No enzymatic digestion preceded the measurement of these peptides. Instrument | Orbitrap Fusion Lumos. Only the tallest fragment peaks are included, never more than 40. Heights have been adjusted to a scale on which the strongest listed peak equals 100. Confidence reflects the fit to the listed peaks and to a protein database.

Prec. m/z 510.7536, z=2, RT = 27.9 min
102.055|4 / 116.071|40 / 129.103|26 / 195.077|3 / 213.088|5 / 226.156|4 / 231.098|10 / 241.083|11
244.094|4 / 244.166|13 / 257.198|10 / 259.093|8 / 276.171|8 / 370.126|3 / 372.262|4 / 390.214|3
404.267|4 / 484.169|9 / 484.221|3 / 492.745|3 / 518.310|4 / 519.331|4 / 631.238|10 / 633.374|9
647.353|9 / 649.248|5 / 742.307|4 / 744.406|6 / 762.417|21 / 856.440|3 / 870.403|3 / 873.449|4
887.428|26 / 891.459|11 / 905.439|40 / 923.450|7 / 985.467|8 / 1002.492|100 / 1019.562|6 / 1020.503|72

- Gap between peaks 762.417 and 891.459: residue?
  The spacing of 129.042 matches glutamate (E), whose residue mass is 129.043.

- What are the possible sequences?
  EEENFKKP
Confidence in the match: very high

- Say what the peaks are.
  y1 116.071 | y2 244.166 | y3 372.262 | y4 519.331 | y5 633.374 | y6 762.417 | y7 891.459 | b2 259.093 | b5 649.248 | b7 905.439 | y2-H2O 226.156 | y6-H2O 744.406 | y7-H2O 873.449 | b2-H2O 241.083 | b3-H2O 370.126 | b4-H2O 484.169 | b5-H2O 631.238 | b7-H2O 887.428 | a1 102.055 | a2 231.098 | precursor 1020.503 | int(EN) 244.094 | int(KK) 257.198 | int(FK) 276.171 | int(NFK) 390.214 | int(FKK) 404.267 | int(NFKK) 518.310

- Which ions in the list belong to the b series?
  b2, b5 and b7.